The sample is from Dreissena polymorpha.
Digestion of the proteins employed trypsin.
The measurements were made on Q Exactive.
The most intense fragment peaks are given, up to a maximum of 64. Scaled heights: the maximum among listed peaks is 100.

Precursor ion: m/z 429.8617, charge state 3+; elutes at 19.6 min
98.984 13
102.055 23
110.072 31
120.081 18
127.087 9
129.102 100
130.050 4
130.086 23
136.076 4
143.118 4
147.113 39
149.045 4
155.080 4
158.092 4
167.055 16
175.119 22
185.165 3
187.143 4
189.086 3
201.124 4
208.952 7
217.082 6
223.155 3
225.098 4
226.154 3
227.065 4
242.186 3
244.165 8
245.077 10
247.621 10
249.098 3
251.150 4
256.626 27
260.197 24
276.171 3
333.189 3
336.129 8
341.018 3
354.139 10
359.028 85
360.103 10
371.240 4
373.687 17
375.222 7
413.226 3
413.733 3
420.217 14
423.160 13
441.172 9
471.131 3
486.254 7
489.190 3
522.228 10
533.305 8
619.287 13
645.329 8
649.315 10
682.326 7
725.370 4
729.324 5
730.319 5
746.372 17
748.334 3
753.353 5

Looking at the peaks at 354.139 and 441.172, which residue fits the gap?
Delta = 87.033; match: serine (S) (residue mass 87.032).

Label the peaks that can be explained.
y1 +K = 147.11; y2 +L = 260.20; y3 +D = 375.22; y5 +DE = 619.29; y6 +E = 748.33; b2 +SE = 217.08; b3 +H = 354.14; b4 +S = 441.17; y1-H2O = 129.10; y1-NH3 = 130.09; y2-H2O = 242.19; y4-H2O = 486.25; y6-H2O = 730.32; b3-H2O = 336.13; b4-H2O = 423.16; b5-H2O = 522.23; a2 = 189.09; int DED = 360.10; immonium E = 102.06; immonium H = 110.07

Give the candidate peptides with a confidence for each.
1) SEHSVEDEDLK [99%]

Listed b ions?
b2, b3 and b4.